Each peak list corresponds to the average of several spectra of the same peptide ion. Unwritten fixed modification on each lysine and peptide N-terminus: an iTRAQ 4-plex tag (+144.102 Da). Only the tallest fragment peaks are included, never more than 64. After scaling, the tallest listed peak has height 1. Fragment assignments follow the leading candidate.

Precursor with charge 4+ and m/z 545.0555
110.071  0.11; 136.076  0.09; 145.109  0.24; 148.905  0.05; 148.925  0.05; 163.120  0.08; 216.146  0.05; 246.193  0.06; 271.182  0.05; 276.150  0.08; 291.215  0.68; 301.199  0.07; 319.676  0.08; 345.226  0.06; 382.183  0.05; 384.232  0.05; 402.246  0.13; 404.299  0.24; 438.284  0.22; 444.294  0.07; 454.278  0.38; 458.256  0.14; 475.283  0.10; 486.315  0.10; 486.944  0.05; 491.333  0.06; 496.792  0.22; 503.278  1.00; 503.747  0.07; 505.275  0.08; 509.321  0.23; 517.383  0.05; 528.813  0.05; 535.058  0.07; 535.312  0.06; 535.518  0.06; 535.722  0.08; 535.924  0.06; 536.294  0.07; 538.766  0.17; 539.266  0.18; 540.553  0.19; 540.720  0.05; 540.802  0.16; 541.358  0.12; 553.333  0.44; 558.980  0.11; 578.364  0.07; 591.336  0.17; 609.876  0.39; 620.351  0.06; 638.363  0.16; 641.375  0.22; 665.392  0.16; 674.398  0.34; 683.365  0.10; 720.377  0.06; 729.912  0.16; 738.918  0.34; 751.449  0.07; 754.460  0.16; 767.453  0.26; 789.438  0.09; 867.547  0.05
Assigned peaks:
y1	291.215
y2	454.278
y3	591.336
y4	720.377
y5²⁺	496.792
y6²⁺	553.333
y7²⁺	609.876
y8²⁺	674.398
y9²⁺	738.918
y10²⁺	789.438
y11³⁺	558.980
b1	276.150
b3	503.278
y8-H2O²⁺	665.392
y9-H2O²⁺	729.912
b5-H2O	683.365
a3	475.283
precursor-H2O⁴⁺	540.553
precursor-NH3⁴⁺	540.802
internal KE-H2O	384.232
internal KE	402.246
immonium H	110.071
immonium Y	136.076
cleaved tag	145.109
Peptide call: MLNPTEEILKEHYK - firm
PTMs: only the fixed ones | Formula: C90[13C]9H161N22[15N]3O27S | Explained intensity: 59% | Stretches of unproven order: L2-N3

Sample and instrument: Source species: Plasmodium falciparum. The fragmentation method was HCD.